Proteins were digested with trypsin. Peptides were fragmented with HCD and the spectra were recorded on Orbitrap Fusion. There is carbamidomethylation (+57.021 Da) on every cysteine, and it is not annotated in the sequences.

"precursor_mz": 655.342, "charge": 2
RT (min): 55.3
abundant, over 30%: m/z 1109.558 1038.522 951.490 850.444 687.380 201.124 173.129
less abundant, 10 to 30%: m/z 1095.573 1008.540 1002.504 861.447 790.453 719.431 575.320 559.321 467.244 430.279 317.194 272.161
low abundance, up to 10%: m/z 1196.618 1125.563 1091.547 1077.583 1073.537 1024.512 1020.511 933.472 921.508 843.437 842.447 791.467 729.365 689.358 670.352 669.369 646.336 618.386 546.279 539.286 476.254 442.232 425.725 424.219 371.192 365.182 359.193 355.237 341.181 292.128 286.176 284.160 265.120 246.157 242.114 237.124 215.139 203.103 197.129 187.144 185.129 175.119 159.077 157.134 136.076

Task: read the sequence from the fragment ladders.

In neutral form, the 2+ precursor at m/z 655.342 has a mass of 1308.669 Da.

Series: y; read from: C-terminus; start: water plus a proton (19.018):
y1 175.119: +156.101 = R
y2 246.157: +71.038 = A
y3 317.194: +71.037 = A
y4 430.279: +113.085 = L/I
y5 559.321: +129.042 = E
y6 687.380: +128.059 = Q
y7 850.444: +163.064 = Y
y8 951.490: +101.046 = T
y9 1038.522: +87.032 = S
y10 1109.558: +71.036 = A
Final y -> MH+: 200.12 = a gap, perhaps L/I + S, or T + V

b-ion ladder, read starting at the N-terminus, from a single proton (1.007):
b2 201.124: +200.117 = a gap, perhaps L/I + S, or T + V
b3 272.161: +71.037 = A
b4 359.193: +87.032 = S

The steps fix (200.117 Da)ASTYQELAAR, where a mass stands for residues that they leave open. Mass does not tell L from I, so L stands for either.

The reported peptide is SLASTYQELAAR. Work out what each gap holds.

200.117 = SL (calculated 200.116)
Whole peptide: calculated 1308.667 Da, measured 1308.669.

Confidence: 0.99
What each peak is: y10 1109.558; y9 1038.522; a2 173.129; y7 850.444; b2 201.124; y8 951.490; y6 687.380; y5 559.321; b3 272.161; y4 430.279; y3 317.194; y8-H2O++ 467.244; internal LA 185.129; internal TY-CO 237.124; y1 175.119; y10-H2O 1091.547; y2 246.157; y6-NH3 670.352; immonium Y 136.076; internal AS 159.077; y7++ 425.725; b5-H2O 442.232; internal LA-CO 157.134; parent-H2O++ 646.336; y10-H2O++ 546.279; b4-H2O 341.181; y9-H2O 1020.511; internal TY 265.120; b4 359.193; internal QEL 371.192; internal YQ 292.128; y6-H2O 669.369; y8++ 476.254
Likely interfering peptide: LTSSMATSLTGLK (2+, m/z 655.35): b2 215.139; y6 618.386; y7 719.431; y9 921.508; y10 1008.540; y11 1095.573; y12 1196.618